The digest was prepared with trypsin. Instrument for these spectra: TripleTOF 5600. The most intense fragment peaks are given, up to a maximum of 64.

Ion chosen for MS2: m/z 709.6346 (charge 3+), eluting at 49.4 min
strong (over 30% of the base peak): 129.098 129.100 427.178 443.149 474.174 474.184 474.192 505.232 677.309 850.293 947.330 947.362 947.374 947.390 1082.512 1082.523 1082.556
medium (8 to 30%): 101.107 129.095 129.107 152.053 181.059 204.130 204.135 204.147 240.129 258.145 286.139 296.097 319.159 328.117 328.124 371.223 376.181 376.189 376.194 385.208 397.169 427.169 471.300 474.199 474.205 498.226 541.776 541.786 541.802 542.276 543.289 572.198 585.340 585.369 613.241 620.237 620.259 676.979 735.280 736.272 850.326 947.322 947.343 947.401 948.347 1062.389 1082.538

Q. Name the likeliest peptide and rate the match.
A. IKEVDALS(+79.97)EDPDDDEGDGK - 0.99

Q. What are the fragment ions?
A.
mz,ion
947.362,y9
474.184,y9++
850.293,y8
505.232,y5
677.309,precursor-H3PO4+++ iso1
328.117,internal-DPD
376.181,y4
620.259,y6
676.979,precursor-H3PO4+++
735.280,y7
736.272,y13++
1062.389,y10
1082.538,b10-H3PO4
101.107,Imm-K
204.135,y2
286.139,internal-VDA
319.159,y3
371.223,b3
541.776,b10-H3PO4++
542.276,b10-H3PO4++ iso1

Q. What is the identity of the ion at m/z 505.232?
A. Identity of m/z 505.232: y5 - the last 5 residues (EGDGK), charge 1+.

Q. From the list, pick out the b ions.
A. b3.

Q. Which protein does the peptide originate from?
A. Kri1-like C-terminal domain-containing protein (CHLRE_10g441450v5, A0A2K3DAJ4), residues 514 to 532.